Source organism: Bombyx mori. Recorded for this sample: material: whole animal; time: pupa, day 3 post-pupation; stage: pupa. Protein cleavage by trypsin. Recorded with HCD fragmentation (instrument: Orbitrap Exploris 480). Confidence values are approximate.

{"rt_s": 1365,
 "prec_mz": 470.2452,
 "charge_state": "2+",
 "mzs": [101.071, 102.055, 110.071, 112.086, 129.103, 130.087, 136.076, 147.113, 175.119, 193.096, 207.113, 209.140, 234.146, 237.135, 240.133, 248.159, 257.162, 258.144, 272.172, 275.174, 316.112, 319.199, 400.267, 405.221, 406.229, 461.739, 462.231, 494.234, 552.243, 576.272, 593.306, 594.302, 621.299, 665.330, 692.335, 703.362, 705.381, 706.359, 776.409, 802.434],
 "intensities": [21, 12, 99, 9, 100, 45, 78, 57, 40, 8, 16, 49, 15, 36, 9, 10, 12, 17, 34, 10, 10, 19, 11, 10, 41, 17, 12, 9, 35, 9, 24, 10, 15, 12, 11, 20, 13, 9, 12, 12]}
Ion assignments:
ion	m/z
y1+ +K	147.113
y2+ +Q	275.174
y6+	703.362
y7+ +V	802.434
b2+ +HV	237.135
b5+ +ADE	552.243
b6+ +I	665.330
y1-H2O+	129.103
y1-NH3+	130.087
y2-H2O+	257.162
y2-NH3+	258.144
a2+	209.140
prec-NH3++	461.739
ADE internal	316.112
imm(Q)	101.071
imm(E)	102.055
imm(H)	110.071
Putative IDs:
#1 HVADEIQK	0.90
Precursor mass error: -6.7 ppm; Bonds covered: 5 of 7; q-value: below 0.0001